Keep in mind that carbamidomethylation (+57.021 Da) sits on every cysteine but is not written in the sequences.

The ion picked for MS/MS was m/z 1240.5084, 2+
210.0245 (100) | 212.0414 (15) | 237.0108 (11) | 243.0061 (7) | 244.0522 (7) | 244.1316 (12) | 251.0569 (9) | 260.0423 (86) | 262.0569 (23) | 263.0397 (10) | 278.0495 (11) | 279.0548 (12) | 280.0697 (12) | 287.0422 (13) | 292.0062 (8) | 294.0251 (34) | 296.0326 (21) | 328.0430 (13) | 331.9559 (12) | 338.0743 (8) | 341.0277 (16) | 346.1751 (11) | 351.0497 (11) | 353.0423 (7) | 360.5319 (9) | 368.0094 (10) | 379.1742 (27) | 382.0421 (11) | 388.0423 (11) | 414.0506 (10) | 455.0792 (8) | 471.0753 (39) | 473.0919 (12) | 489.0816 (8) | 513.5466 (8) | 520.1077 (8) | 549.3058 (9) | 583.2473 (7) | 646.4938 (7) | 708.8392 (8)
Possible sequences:
1) AEGPLCSICYDEYEDEVDSTK, probability 60%
2) another sequence or form, probability 40%
Measured neutral mass: 2479.002 Da
Peaks accounted for: none

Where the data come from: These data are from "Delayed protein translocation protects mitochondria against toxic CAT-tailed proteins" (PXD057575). Organism(s): Saccharomyces cerevisiae. Sample details: material: cells; treatment: GFP-Trap pull-down of NS-mtGFP; medium: SLac-Ura with 0.5% galactose; time: 20 h growth; extract: on-bead tryptic digest. The peptides come from proteins digested with trypsin. The data come from impact II. Note that fragments of known charge are reported as if singly charged.